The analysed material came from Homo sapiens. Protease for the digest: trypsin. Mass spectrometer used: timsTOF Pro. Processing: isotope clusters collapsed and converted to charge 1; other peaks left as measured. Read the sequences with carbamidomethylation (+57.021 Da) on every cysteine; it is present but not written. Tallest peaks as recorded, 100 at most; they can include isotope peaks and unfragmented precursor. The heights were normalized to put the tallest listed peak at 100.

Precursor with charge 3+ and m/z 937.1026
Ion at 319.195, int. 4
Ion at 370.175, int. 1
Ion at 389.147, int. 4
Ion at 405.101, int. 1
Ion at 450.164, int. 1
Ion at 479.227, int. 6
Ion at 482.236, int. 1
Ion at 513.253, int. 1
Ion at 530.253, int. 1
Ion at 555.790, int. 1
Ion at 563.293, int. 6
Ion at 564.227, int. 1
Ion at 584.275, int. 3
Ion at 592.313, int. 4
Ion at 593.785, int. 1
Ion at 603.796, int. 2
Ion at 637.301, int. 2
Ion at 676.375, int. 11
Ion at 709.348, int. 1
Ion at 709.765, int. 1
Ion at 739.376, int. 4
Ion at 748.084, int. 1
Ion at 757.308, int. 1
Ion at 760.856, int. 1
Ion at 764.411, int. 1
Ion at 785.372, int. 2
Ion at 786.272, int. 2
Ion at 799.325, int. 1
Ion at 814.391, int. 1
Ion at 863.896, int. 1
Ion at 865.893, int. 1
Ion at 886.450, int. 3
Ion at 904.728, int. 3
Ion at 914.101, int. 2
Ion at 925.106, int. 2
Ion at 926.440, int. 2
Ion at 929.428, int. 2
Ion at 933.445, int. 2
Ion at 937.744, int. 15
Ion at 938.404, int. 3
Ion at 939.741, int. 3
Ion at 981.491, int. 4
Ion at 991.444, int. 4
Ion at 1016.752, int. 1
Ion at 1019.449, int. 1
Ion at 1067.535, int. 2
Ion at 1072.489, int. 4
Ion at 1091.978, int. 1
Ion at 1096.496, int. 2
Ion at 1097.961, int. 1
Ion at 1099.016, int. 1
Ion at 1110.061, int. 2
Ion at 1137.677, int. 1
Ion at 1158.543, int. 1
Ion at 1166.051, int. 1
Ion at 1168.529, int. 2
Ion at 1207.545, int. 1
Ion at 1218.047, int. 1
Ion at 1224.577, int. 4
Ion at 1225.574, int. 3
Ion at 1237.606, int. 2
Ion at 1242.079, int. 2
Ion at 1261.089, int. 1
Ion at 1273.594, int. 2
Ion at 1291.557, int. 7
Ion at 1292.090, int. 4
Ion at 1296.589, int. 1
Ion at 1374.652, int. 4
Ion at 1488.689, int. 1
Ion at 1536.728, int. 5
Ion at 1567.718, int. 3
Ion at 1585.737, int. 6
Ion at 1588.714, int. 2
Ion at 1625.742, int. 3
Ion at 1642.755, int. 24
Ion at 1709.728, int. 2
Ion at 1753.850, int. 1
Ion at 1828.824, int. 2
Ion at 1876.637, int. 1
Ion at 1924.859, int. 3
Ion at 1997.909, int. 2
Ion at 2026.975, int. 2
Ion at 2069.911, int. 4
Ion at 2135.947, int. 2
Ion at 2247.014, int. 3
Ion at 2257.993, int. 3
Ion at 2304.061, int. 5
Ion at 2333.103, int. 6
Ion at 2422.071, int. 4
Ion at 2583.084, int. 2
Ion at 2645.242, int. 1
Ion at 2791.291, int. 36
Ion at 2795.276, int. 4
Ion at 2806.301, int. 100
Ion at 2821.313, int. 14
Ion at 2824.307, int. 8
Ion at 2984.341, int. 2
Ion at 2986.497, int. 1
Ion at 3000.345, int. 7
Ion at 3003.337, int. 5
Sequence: HTGPGILSM[Oxidation]AN[Deamidated]AGPNTN[Deamidated]GSQFFICTAK (confidence 90%); alternatively HTGPGILSM[Oxidation]AN[Deamidated]AGPNTNGSQ[Deamidated]FFICTAK (confidence 10%)
Theoretical neutral mass: 2808.2847 Da; Cleavages seen: 16 of 26; From protein: Peptidyl-prolyl cis-trans isomerase A (PPIA, P62937); Measured neutral mass: 2808.286 Da
Interpreted peaks (top candidate): 319.195 -> y3, 370.175 -> int(GPNT), 479.227 -> y4, 482.236 -> b10-H2O(2+), 563.293 -> b6, 584.275 -> b12(2+), 592.313 -> y5, 603.796 -> b13-H2O(2+), 637.301 -> y11(2+), 676.375 -> b7, 739.376 -> y6, 886.450 -> y7, 981.491 -> b10, 1096.496 -> b11, 1158.543 -> y10, 1166.051 -> b23(2+), 1207.545 -> b13-NH3, 1224.577 -> b13, 1225.574 -> b13 13C, 1273.594 -> y11, 1296.589 -> b25(2+), 1374.652 -> y12, 1488.689 -> y13, 1536.728 -> b16, 1567.718 -> y14-H2O, 1585.737 -> y14, 1625.742 -> y15-NH3, 1642.755 -> y15, 1828.824 -> y17, 2247.014 -> y21